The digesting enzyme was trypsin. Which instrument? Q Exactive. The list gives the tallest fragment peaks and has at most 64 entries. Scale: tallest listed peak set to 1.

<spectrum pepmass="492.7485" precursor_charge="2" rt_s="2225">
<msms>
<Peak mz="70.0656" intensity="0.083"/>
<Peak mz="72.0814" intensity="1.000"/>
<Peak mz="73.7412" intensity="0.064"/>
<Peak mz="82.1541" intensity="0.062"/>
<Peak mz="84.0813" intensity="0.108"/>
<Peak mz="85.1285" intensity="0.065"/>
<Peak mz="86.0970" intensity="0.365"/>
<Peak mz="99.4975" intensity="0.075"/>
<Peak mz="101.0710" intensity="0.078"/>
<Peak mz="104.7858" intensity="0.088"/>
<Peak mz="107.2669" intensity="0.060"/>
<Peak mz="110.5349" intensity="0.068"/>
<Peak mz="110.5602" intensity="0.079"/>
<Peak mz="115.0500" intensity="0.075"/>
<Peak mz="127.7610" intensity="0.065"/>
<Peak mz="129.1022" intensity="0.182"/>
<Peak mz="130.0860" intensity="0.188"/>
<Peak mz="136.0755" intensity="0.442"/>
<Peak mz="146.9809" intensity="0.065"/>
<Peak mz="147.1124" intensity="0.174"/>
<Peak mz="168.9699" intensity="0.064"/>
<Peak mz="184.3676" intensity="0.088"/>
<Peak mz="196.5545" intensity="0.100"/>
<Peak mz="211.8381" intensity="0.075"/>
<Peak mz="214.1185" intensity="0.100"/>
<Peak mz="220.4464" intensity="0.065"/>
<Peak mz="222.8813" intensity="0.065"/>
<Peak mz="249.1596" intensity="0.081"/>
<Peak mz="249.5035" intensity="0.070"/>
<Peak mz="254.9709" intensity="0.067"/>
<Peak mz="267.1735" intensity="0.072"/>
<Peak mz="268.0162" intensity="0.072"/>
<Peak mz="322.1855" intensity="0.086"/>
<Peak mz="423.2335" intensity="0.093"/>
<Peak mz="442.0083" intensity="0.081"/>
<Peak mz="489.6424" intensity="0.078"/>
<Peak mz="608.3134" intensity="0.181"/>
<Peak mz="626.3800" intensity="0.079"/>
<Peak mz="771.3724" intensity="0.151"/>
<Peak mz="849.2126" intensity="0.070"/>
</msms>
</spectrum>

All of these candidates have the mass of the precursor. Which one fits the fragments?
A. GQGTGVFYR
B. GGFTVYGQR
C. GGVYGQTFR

C.

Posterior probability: 0.99
Fragment matches:
72.0814 immonium V
101.0710 immonium Q
115.0500 b2
136.0755 immonium Y
214.1185 b3
322.1855 y2
423.2335 y3
608.3134 y5
771.3724 y6